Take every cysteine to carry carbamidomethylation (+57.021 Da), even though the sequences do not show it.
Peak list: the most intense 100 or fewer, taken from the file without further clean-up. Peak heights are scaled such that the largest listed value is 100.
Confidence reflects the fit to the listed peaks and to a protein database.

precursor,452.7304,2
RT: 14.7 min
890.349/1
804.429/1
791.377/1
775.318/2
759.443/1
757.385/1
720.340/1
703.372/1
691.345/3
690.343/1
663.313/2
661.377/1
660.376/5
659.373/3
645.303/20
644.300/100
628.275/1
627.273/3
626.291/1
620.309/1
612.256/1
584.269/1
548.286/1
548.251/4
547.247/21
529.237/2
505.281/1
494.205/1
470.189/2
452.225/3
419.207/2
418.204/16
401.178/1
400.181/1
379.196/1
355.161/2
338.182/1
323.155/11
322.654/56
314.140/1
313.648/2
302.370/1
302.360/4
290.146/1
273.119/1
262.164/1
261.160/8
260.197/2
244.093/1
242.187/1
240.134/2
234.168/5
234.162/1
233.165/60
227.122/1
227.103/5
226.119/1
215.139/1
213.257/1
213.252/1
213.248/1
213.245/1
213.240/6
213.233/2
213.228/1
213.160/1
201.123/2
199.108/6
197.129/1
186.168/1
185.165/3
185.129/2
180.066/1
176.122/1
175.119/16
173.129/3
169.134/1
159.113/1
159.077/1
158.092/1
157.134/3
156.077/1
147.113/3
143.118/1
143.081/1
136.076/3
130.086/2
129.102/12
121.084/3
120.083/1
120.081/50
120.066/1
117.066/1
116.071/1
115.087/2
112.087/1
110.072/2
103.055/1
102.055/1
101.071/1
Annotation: 644.300 = y(5), 233.165 = a(2), 322.654 = y(5)(2+), 120.081 = imm. F, 547.247 = y(4), 645.303 = y(5) 13C, 418.204 = y(3), 175.119 = y(1), 323.155 = y(5)(2+) 13C, 261.160 = b(2), 199.108 = internal PE-CO, 227.103 = internal PE, 234.168 = a(2) 13C, 548.251 = y(4) 13C, 121.084 = imm. F 13C, 627.273 = y(5)-NH3, 470.189 = internal PEQD, 355.161 = internal PEQ, 529.237 = y(4)-H2O, 313.648 = y(5)-H2O(2+), 419.207 = y(3) 13C, 158.092 = y(1)-NH3, 290.146 = y(2), 401.178 = y(3)-NH3, 102.055 = imm. E, 628.275 = y(5)-NH3 13C, 626.291 = y(5)-H2O, 757.385 = y(6), 244.093 = internal QD, 112.087 = imm. R-NH3, 273.119 = y(2)-NH3, 314.140 = y(5)-NH3(2+), 379.196 = y(6)(2+), 101.071 = imm. Q, 262.164 = b(2) 13C, 176.122 = y(1) 13C
Putative peptide: FLPEQDR (confident, 99%)
Mods: none
Cleavages seen: 6 of 6
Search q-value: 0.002
Residues the ladder does not order: none

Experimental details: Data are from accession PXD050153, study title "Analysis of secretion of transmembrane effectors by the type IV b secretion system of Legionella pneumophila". The sample was prepared from Legionella pneumophila. The enzyme used for digestion was trypsin. Instrument: Q Exactive, HCD.